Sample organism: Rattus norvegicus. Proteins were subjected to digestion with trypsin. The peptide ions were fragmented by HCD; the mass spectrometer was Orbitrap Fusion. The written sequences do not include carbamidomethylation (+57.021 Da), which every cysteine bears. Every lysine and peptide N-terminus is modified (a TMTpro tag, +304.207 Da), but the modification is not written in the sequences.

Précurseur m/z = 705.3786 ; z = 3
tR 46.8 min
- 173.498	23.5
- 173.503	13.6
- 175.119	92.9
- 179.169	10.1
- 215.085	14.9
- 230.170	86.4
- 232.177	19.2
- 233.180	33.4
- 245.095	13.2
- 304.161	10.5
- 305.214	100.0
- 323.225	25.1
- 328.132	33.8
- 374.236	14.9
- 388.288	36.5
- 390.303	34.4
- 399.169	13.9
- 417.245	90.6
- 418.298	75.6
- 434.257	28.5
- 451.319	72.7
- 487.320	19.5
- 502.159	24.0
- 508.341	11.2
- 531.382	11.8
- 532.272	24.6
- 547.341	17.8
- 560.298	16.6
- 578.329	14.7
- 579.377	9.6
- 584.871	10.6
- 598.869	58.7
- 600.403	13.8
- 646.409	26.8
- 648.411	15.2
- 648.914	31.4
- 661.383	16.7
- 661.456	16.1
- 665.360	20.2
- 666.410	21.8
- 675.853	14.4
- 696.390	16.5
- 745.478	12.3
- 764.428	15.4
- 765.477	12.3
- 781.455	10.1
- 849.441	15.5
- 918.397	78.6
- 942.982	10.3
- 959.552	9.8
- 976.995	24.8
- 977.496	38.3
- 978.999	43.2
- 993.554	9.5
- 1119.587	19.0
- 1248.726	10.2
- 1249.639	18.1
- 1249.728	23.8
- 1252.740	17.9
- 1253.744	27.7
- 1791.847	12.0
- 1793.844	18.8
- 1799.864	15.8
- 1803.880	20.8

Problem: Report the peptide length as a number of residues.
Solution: The peptide has 12 residues.

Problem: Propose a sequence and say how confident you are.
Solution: LCSVKPCEDIER (99%)

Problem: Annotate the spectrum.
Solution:
y1: 175.119
y2: 304.161
tag ion: 305.214
a1: 390.303
y3: 417.245
b1: 418.298
internal-PCED: 502.159
y4: 532.272
b2: 578.329
b5^2: 598.869
b3: 665.360
y8^2: 675.853
b4: 764.428
b9^2: 849.441
y7: 918.397